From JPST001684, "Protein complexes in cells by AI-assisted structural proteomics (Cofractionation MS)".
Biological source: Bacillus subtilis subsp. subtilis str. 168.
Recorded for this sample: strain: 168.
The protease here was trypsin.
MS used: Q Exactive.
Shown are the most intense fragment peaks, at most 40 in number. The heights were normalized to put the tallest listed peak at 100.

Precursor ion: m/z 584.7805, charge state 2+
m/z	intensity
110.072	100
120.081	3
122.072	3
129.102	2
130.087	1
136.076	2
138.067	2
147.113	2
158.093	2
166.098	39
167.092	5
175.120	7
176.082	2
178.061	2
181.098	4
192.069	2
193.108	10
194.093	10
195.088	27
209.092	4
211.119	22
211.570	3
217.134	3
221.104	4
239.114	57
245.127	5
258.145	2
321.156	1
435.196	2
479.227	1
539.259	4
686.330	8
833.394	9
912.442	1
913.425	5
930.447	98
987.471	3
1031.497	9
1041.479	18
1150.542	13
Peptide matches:
#1 HTPFFSNYR (confidence 99%)
Theoretical neutral mass: 1167.5461 Da
Precursor mass error: +0.3 ppm
Matched intensity: 69%
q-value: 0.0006
Organism: Bacillus subtilis
Precursor neutral mass: 1167.546 Da
Identified fragments:
* 110.07 = immonium H
* 120.08 = immonium F
* 136.08 = immonium Y
* 158.09 = y1-NH3
* 175.12 = y1
* 211.12 = a2
* 217.13 = internal PF-CO
* 221.10 = b2-H2O
* 239.11 = b2
* 245.13 = internal PF
* 321.16 = y2-NH3
* 435.20 = y3-NH3
* 479.23 = internal PFFS
* 539.26 = y4
* 686.33 = y5
* 833.39 = y6
* 912.44 = y7-H2O
* 913.43 = y7-NH3
* 930.45 = y7
* 1031.50 = y8